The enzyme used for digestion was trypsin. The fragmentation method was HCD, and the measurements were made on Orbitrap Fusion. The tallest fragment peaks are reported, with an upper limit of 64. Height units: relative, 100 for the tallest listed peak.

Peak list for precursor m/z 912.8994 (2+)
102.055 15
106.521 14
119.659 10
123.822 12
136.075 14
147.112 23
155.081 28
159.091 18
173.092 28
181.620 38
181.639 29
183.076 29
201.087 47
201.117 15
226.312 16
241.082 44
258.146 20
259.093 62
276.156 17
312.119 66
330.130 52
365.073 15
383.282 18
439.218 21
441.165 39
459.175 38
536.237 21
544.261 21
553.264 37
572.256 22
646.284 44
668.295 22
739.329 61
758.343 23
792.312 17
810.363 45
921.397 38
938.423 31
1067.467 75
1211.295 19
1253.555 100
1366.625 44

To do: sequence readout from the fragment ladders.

Precursor (2+) at m/z 912.8994: neutral mass 1823.784 Da.

y series read C-terminus first; origin at water plus a proton (19.018):
y1 147.112: +128.094 = K
y2 276.156: +129.044 = E
y3 439.218: +163.062 = Y
y4 553.264: +114.046 = N
y5 668.295: +115.031 = D
y6 739.329: +71.034 = A
y7 810.363: +71.034 = A
y8 938.423: +128.060 = Q
y9 1067.467: +129.044 = E
y10 1253.555: +186.088 = W
y11 1366.625: +113.070 = L/I
Spacing between the final y ion and MH+: 458.17 = an unread stretch

b series, reading in from the N-terminus, initial value a proton (1.007):
b2 201.087: +200.080 = a gap, perhaps A + E, or C + P
b3 330.130: +129.043 = E
b4 459.175: +129.045 = E
b5 572.256: +113.081 = L/I
b6 758.343: +186.087 = W

Sequence with mass gaps: (200.080 Da)EELWEQAADNYEK. L is written for L/I.

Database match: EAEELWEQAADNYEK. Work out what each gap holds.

200.080 = EA (calculated 200.080)
The peptide's calculated mass is 1823.785 Da.

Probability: 0.99
Annotated peaks:
y10 1253.555
y9 1067.467
b3-H2O 312.119
internal EE 259.093
y6 739.329
b3 330.130
b2 201.087
y7 810.363
y11 1366.625
internal EE-H2O 241.082
b4-H2O 441.165
b4 459.175
y8-NH3 921.397
y4 553.264
y8 938.423
b2-H2O 183.076
a2 173.092
y1 147.112
b6 758.343
b5 572.256
y5 668.295
y4-NH3 536.237
y3 439.218
a5 544.261
y2-H2O 258.146
W immonium 159.091
y2 276.156
a1 102.055
Y immonium 136.075